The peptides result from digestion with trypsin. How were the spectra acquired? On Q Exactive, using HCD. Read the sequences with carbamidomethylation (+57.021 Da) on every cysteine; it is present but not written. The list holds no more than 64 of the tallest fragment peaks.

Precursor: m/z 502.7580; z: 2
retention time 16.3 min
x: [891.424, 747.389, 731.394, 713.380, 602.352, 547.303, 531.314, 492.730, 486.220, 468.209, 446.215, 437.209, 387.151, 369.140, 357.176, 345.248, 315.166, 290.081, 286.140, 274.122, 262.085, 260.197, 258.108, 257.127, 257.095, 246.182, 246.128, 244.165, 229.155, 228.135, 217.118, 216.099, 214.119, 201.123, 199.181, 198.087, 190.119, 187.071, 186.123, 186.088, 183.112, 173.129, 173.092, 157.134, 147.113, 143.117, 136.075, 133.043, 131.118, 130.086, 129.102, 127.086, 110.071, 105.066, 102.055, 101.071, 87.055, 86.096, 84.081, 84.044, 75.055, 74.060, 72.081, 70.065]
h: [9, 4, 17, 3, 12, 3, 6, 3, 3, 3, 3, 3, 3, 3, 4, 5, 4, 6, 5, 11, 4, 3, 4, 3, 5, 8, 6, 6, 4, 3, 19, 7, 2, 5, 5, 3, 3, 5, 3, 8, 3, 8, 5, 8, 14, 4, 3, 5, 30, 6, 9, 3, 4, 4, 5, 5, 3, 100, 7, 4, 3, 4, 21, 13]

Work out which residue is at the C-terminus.
K, lysine.

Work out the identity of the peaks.
y1 +K 147.11 | y2 +V 246.18 | y3 +V 345.25 | y5 +GE 531.31 | y6 +A 602.35 | y7 +E 731.39 | y8 +C 891.42 | y8++ 446.22 | b2 +LC 274.12 | y1-H2O 129.10 | y1-NH3 130.09 | y2-NH3 229.16 | y7-H2O 713.38 | y8-H2O++ 437.21 | a2 246.13 | internal-GE 187.07 | internal-EAG 258.11 | internal-CE-CO 262.09 | internal-GEV 286.14 | internal-CE 290.08 | internal-AGEV 357.18 | internal-EAGE 387.15 | immonium V 72.08 | immonium E-H2O 84.04 | immonium K-NH3 84.08 | immonium L/I 86.10 | immonium E 102.06 | immonium C(cam) 133.04

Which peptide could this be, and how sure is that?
{"LCEAGEVVK": "near certain"}

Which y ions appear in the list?
y1, y2, y3, y5, y6, y7 and y8.

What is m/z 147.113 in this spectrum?
At m/z 147.113: y1, corresponding to the last residue (K), charge 1+.

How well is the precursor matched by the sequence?
The computed m/z is 502.7577; the error is therefore +0.6 ppm.